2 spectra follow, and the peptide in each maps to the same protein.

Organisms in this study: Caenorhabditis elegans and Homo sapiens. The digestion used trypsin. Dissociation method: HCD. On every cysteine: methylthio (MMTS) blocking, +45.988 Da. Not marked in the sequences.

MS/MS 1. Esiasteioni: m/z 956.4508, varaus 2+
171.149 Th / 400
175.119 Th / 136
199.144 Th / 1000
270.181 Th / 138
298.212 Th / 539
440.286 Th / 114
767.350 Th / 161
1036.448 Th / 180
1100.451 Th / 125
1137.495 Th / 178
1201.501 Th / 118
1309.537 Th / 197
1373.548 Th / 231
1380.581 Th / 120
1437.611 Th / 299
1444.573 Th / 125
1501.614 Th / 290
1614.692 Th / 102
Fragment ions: 175.119 = y1; 767.350 = y7; 1100.451 = y10; 1201.501 = y11; 1373.548 = y13; 1444.573 = y14; 1501.614 = y15; 1614.692 = y16; 199.144 = b2; 298.212 = b3; 1036.448 = y10-CH4SO; 1137.495 = y11-CH4SO; 1380.581 = y14-CH4SO; 1437.611 = y15-CH4SO; 171.149 = a2; 270.181 = int(VLG)
Match: VVVLGAGDTAM[+15.9949]DCATSALR
Estimated confidence: high

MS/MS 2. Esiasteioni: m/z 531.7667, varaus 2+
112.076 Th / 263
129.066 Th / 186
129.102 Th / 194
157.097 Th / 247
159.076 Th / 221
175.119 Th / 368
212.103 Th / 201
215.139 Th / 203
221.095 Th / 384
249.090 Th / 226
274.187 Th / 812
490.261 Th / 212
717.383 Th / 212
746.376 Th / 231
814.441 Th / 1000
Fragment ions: 175.119 = y1; 274.187 = y2; 490.261 = y4; 717.383 = y6; 814.441 = y7; 249.090 = b2; 221.095 = a2; 212.103 = int(PN); 215.139 = int(IT)
Match: M[+15.9949]TPNITDVR
Estimated confidence: high

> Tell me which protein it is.
Dihydropyrimidine dehydrogenase [NADP(+)] (dpyd-1, Q18164, Caenorhabditis elegans).

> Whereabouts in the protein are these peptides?
VVVLGAGDTAMDCATSALR (349-367), MTPNITDVR (724-732).

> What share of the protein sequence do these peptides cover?
3% of the protein: 28 of 1059 residues.